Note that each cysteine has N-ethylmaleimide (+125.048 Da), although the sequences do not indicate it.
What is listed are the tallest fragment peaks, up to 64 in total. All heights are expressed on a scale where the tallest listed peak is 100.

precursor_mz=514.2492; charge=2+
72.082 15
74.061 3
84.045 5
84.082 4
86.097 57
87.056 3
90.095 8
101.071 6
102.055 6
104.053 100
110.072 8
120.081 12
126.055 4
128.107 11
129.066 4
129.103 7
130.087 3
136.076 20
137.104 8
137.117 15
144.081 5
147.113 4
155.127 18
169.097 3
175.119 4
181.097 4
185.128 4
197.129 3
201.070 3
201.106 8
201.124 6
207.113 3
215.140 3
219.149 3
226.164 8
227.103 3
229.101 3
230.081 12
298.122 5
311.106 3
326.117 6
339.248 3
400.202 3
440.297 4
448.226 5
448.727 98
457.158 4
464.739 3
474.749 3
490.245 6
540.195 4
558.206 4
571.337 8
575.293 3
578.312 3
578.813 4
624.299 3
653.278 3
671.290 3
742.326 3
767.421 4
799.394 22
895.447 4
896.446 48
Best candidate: MPCMTIAK[+8.0142] 0.99
Modified residues: a heavy SILAC label on K8; Error: +4.5 ppm; Explained intensity: 66%; Bonds covered: 7 of 7; Protein's organism: Drosophila melanogaster; Precursor neutral mass: 1026.484 Da; Stretches of unproven order: none
Ion assignments:
mz,ion
104.053,imm. M
448.727,y7 2+
86.097,imm. L/I
896.446,y7
799.394,y6
155.127,y1
137.117,y1-H2O
571.337,y5
201.106,a2
226.164,y2
326.117,int PC
298.122,int PC-CO
457.158,b3
440.297,y4
558.206,int PCMT
185.128,int IA
671.290,int PCMTI
229.101,b2
215.140,int TI
197.129,int TI-H2O
74.061,imm. T
400.202,y6 2+
339.248,y3
742.326,int PCMTIA

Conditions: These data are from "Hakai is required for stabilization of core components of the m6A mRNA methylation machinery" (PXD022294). Derived from Drosophila melanogaster. Sample conditions: strain: S2R+; material: cells; silac mix: Hakai knockdown (heavy) vs lacZ control knockdown (light), forward. Protease for the digest: trypsin. Acquisition details: instrument Q Exactive Plus, fragmentation HCD.